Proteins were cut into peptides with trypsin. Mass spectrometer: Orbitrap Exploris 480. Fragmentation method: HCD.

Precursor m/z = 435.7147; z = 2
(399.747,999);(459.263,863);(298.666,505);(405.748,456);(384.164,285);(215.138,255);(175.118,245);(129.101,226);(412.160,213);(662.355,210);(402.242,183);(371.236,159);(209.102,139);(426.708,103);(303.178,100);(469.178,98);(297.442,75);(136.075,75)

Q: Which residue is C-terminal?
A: Arginine, symbol R.

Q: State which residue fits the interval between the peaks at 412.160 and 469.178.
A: The separation is 57.018, consistent with glycine (G) at residue mass 57.021.

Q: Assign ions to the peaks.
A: 175.118 (y1), 303.178 (y2), 402.242 (y3), 459.263 (y4), 298.666 (y5^2+), 412.160 (b3), 469.178 (b4), 384.164 (a3), 426.708 (precursor-H2O^2+), 136.075 (imm Y)

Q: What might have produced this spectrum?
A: [-17.0265]-QYHGVQR (prob. 0.99)

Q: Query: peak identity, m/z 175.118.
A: m/z 175.118 corresponds to y1, i.e. the last residue (R), charge 1+.